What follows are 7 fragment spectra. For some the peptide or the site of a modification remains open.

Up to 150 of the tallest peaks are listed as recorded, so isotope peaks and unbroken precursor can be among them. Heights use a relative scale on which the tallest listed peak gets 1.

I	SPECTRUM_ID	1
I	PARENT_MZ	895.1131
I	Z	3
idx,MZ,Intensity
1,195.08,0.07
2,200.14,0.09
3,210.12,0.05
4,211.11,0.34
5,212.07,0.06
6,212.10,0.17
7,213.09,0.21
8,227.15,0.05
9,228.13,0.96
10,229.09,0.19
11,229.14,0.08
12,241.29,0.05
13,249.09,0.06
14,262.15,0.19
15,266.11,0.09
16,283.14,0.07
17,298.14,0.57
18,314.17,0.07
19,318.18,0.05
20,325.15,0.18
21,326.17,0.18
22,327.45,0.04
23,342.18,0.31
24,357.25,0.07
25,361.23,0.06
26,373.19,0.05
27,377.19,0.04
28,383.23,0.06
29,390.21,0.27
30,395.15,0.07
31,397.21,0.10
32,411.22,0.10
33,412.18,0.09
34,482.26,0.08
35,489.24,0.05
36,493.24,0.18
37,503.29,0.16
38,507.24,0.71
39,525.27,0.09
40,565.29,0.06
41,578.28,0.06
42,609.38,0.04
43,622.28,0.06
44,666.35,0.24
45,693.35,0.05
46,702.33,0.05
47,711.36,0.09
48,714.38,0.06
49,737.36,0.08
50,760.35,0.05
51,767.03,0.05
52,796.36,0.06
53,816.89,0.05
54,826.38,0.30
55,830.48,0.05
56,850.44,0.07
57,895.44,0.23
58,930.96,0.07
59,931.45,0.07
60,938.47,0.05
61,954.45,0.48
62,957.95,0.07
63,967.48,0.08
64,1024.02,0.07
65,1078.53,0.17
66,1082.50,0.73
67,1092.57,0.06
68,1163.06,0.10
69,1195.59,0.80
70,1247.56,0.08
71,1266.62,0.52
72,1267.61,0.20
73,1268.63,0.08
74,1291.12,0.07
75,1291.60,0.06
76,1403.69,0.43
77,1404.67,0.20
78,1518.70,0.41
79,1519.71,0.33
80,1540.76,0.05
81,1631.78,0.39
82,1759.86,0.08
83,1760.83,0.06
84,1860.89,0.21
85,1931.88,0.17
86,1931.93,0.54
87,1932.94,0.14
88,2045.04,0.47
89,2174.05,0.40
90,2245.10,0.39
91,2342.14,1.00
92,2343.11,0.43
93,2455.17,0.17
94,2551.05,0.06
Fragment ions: 262.15 (y2 +SR), 390.21 (y3 +Q), 503.29 (y4 +I), 666.35 (y5 +Y), 826.38 (y6 +C(cam)), 954.45 (y7 +Q), 1082.50 (y8 +Q), 1195.59 (y9 +L), 1266.62 (y10 +A), 1403.69 (y11 +H), 702.33 (y11²⁺), 1518.70 (y12 +D), 1631.78 (y13 +I), 1759.86 (y14 +Q), 1860.89 (y15 +T), 930.96 (y15²⁺), 1931.93 (y16 +A), 2045.04 (y17 +I), 2174.05 (y18 +E), 2245.10 (y19 +A), 2342.14 (y20 +P), 228.13 (b2 +LN), 342.18 (b3 +N), 373.19 (y3-NH3), 693.35 (y11-H2O²⁺), 957.95 (y16-NH3²⁺), 1078.53 (y18-H2O²⁺), 1163.06 (y20-NH3²⁺), 210.12 (b2-H2O), 211.11 (b2-NH3), 325.15 (b3-NH3), 493.24 (b5-NH3), 622.28 (b6-NH3), 200.14 (a2), 212.10 (internal NP), 229.09 (internal NN), 283.14 (internal NPA), 298.14 (internal PAE), 314.17 (internal AEI), 411.22 (internal PAEI), 412.18 (internal NPAE), 482.26 (internal PAEIA), 229.14 (b2+i), 1519.71 (y12+i), 1932.94 (y16+i)
Shortlist:
* LNNPAEIATQIDHALQQC(cam)YIQSR, probability 99%

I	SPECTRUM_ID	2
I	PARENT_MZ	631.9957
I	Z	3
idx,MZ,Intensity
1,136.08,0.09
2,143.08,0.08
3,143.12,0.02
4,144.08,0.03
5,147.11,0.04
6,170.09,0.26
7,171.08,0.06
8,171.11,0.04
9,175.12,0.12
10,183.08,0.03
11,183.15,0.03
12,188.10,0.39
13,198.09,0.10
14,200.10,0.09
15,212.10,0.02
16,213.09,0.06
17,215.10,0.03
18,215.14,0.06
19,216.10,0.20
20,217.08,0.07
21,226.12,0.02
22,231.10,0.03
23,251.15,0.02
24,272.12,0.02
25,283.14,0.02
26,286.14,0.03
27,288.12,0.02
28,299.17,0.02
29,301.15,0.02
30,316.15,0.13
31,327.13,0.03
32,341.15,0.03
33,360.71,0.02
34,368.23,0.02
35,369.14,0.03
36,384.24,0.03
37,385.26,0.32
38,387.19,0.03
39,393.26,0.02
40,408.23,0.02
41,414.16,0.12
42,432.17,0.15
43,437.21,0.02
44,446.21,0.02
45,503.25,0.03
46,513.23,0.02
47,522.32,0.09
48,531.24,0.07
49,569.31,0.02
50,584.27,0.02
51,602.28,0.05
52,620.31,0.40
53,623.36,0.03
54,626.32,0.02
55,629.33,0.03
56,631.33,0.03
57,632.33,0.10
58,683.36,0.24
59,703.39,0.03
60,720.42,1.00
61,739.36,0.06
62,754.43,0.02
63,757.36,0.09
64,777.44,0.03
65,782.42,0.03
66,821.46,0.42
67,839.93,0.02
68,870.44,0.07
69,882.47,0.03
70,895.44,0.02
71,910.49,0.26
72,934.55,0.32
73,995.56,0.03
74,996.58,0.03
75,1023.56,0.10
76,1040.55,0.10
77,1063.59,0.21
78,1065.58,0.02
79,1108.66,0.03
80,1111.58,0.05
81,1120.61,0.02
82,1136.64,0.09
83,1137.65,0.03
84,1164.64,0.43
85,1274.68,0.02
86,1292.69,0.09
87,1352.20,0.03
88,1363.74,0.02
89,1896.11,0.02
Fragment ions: 175.12 (y1 +R), 385.26 (y3 +PI), 522.32 (y4 +H), 623.36 (y5 +T), 720.42 (y6 +P), 360.71 (y6²⁺), 821.46 (y7 +T), 934.55 (y8 +L), 1063.59 (y9 +E), 1164.64 (y10 +T), 1292.69 (y11 +Q), 1363.74 (y12 +A), 839.93 (y15²⁺ +TDV), 216.10 (b2 +(cam)-SA), 432.17 (b4 +TD), 531.24 (b5 +V), 602.28 (b6 +A), 368.23 (y3-NH3), 703.39 (y6-NH3), 1274.68 (y11-H2O), 198.09 (b2-H2O), 414.16 (b4-H2O), 513.23 (b5-H2O), 584.27 (b6-H2O), 188.10 (a2), 626.32 (parent-NH3³⁺), 143.12 (internal VA-CO), 171.11 (internal VA), 200.10 (internal AQ), 213.09 (internal TE-H2O), 215.10 (internal DV), 215.14 (internal LT), 217.08 (internal TD), 231.10 (internal TE), 283.14 (internal AQT-H2O), 286.14 (internal DVA), 288.12 (internal ATD), 299.17 (internal VAQ), 301.15 (internal AQT), 316.15 (internal TDV), 387.19 (internal ATDV)
Shortlist:
* (cam)-SATDVAQTELTPTHPIR, probability 75%

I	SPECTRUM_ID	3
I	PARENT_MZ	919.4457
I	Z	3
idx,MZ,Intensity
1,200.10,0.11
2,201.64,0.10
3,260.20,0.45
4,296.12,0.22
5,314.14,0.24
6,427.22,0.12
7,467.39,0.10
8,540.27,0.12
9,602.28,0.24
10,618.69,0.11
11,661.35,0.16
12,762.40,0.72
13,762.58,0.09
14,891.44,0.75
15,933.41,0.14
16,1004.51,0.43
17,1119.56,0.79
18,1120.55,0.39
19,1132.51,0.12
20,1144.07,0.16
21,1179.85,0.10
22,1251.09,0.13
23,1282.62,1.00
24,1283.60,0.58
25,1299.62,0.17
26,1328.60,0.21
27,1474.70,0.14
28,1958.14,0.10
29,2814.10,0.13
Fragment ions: 260.20 (y2 +LK), 661.35 (y6), 762.40 (y7 +T), 891.44 (y8 +E), 1004.51 (y9 +L), 1119.56 (y10 +D), 1282.62 (y11 +Y), 1251.09 (y22²⁺), 1299.62 (y23²⁺ +P), 1474.70 (b14), 200.10 (internal AQ)
Shortlist:
* ASPSELEQNIAQALYDLETNTADLK + a sodium ion in place of a proton (+21.982 Da) (site open), probability 40%

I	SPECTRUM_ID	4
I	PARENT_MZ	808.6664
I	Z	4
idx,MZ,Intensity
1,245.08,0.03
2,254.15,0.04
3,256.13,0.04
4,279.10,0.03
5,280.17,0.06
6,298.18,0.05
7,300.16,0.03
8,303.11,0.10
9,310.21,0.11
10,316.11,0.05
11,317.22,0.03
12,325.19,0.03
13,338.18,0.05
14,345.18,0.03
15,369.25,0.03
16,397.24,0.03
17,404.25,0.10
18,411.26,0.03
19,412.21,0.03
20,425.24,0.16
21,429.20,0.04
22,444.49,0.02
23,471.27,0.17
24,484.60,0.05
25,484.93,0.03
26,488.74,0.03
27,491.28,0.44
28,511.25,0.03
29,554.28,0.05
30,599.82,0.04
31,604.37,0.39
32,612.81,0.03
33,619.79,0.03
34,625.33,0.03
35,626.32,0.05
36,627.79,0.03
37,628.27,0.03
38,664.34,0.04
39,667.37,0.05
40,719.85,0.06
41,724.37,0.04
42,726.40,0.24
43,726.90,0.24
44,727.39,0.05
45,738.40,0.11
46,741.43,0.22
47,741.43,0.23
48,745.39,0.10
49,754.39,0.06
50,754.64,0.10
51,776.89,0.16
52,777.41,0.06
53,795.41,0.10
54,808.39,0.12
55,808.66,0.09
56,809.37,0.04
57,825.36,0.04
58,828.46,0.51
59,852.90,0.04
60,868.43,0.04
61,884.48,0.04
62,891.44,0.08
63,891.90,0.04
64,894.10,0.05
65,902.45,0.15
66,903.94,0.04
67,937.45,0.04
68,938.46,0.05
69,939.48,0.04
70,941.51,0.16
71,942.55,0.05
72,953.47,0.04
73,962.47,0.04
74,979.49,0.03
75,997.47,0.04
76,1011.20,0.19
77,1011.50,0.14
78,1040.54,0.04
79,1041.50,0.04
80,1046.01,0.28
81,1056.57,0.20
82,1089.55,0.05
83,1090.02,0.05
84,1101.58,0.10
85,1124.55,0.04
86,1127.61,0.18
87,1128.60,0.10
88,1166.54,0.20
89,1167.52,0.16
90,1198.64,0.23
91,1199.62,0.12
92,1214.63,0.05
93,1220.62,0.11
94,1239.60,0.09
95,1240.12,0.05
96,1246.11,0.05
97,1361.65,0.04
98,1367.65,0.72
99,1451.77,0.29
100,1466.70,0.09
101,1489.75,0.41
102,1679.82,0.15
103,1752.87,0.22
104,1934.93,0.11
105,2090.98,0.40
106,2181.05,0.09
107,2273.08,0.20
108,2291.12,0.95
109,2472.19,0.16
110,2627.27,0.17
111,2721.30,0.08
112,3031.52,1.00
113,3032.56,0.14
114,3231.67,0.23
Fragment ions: 317.22 (y3 +VAK), 404.25 (y4 +S), 491.28 (y5 +S), 604.37 (y6 +I), 741.43 (y7 +H), 828.46 (y8 +S), 471.27 (y9²⁺ +L), 1056.57 (y10 +D), 1127.61 (y11 +A), 1198.64 (y12 +A), 599.82 (y12²⁺), 1451.77 (y15 +PGV), 726.40 (y15²⁺), 484.60 (y15³⁺), 1128.60 (y22²⁺), 1361.65 (y26²⁺), 3031.52 (y29 +PLV), 1011.20 (y29³⁺), 298.18 (b3 +LSP), 411.26 (b4 +L), 1089.55 (b10), 1367.65 (b12 +YD), 1466.70 (b13 +V), 1679.82 (b15 +VN), 1934.93 (b18 +TPG), 2291.12 (b22), 280.17 (b3-H2O), 2273.08 (b22-H2O), 808.66 (parent⁴⁺), 3231.67 (parent), 254.15 (internal PGV), 256.13 (internal TPG), 279.10 (internal YD), 300.16 (internal ADL), 310.21 (internal PLV), 325.19 (internal PGVA), 338.18 (internal LSH), 345.18 (internal SSVA), 397.24 (internal SPLV), 511.25 (internal PGVAAD)
Shortlist:
* LSPLVDELALYDVVNTPGVAADLSHISSVAK with a calcium ion in place of two protons (+37.947 Da); the site is not settled, probability 90%

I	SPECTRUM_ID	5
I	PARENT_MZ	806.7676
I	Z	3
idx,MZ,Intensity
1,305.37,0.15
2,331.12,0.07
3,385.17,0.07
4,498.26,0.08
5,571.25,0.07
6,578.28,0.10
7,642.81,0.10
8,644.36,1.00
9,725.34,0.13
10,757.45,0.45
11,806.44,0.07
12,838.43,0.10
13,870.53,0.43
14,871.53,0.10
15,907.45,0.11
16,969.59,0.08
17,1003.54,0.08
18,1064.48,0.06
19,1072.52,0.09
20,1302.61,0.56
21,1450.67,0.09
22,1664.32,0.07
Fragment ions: 644.36 (y6), 757.45 (y7 +L), 870.53 (y8 +L), 969.59 (y9 +V), 725.34 (b7), 838.43 (b8 +L), 1072.52 (b10 +SF), 1302.61 (b12 +TE), 907.45 (b9-H2O), 498.26 (internal PASEL)
Shortlist:
* IPENN(deam)GVLSFTEFVLLPASELK, probability 75%
* IPEN(deam)NGVLSFTEFVLLPASELK, probability 15%
The site of the modification is ambiguous.

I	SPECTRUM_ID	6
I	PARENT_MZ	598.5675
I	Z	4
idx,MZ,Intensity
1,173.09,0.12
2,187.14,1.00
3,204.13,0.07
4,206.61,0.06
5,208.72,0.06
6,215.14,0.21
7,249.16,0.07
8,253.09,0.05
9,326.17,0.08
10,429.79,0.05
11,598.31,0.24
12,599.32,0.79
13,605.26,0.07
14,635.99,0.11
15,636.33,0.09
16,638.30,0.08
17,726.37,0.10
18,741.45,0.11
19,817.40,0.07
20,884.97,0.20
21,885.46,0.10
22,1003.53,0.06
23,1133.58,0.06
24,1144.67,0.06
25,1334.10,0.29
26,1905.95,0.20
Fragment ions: 204.13 (y2 +GK), 741.45 (y7), 884.97 (y16²⁺), 1905.95 (y17 +H), 635.99 (y17³⁺), 726.37 (y20³⁺ +TAV), 215.14 (b2 +TL), 638.30 (b12²⁺), 187.14 (a2), 173.09 (internal TA), 326.17 (internal PVE)
Shortlist:
* TLTAVHDAILSDLVYPVEIVGK with a calcium ion in place of two protons (+37.947 Da) (unlocalised), probability 40%

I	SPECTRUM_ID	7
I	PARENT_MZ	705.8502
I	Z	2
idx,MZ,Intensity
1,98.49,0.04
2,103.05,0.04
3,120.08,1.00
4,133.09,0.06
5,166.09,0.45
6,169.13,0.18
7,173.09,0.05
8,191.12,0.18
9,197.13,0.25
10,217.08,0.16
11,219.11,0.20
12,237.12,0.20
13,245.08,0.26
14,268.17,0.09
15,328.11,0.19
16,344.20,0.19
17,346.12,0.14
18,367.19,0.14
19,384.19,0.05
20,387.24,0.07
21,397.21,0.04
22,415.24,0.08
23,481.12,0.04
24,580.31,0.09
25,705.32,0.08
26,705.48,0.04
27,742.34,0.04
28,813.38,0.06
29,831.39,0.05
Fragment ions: 166.09 (y1 +F), 237.12 (y2 +A), 384.19 (y3 +F), 580.31 (y5 +PV), 245.08 (b2 +DE), 346.12 (b3 +T), 831.39 (b8), 219.11 (y2-H2O), 328.11 (b3-H2O), 742.34 (b7-H2O), 813.38 (b8-H2O), 217.08 (a2), 169.13 (internal PV-CO), 197.13 (internal PV), 268.17 (internal GPL), 344.20 (internal PVF), 415.24 (internal FGPL), 120.08 (imm. F)
Shortlist:
* DETFGPLAPVFAF, probability 99%

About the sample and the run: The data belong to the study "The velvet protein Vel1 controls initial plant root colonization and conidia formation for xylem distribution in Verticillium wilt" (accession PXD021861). Source species: Verticillium dahliae JR2. Proteins were cut into peptides with trypsin. MS/MS acquired on Q Exactive HF. Note that fragments of known charge are reported as if singly charged.